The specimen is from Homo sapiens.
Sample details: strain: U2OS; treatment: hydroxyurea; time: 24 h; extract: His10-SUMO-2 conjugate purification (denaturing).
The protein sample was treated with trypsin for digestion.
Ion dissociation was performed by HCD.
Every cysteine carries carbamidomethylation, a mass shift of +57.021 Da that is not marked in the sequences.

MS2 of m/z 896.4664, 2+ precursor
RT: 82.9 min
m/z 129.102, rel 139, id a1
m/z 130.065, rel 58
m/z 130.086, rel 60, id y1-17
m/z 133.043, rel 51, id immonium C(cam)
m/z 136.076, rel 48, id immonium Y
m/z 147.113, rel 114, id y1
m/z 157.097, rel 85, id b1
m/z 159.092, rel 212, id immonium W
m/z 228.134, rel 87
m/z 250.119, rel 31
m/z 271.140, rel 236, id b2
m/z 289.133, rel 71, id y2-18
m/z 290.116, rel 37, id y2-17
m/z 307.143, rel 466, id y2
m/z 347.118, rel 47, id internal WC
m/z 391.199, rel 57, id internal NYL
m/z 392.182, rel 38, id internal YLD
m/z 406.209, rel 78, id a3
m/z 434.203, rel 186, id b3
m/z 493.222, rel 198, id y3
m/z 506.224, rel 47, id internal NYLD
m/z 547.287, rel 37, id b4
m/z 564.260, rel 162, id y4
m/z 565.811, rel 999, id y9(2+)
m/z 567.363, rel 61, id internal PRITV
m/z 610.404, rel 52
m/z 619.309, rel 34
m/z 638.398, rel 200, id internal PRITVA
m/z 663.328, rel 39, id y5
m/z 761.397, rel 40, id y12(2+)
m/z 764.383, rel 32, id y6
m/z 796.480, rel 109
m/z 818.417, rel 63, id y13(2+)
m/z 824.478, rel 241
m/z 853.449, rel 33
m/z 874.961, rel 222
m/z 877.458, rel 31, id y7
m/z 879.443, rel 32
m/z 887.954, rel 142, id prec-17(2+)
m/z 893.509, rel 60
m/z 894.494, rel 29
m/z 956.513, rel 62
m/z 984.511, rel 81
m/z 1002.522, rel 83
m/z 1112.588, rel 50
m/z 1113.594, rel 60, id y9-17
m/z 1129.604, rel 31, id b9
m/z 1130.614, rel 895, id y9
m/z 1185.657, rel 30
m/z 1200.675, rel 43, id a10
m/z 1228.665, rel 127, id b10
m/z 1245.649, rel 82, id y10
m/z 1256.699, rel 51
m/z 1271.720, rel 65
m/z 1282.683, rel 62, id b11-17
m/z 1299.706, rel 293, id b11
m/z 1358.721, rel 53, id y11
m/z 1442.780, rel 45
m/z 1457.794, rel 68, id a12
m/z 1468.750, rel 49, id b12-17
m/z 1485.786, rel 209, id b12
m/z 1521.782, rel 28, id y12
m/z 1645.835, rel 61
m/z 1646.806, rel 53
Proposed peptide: [Carbamyl]-LNYLDPRITVAWCK
Probability correct: 0.99
Other candidates: n/a
Formula: C81H126N22O22S | Matched intensity: 79% | Protein: DNA topoisomerase 1 (TOP1, P11387) | Residues: 721-734 | Observed mass: 1790.918 Da | Order not fixed by the main ion series: P6-R7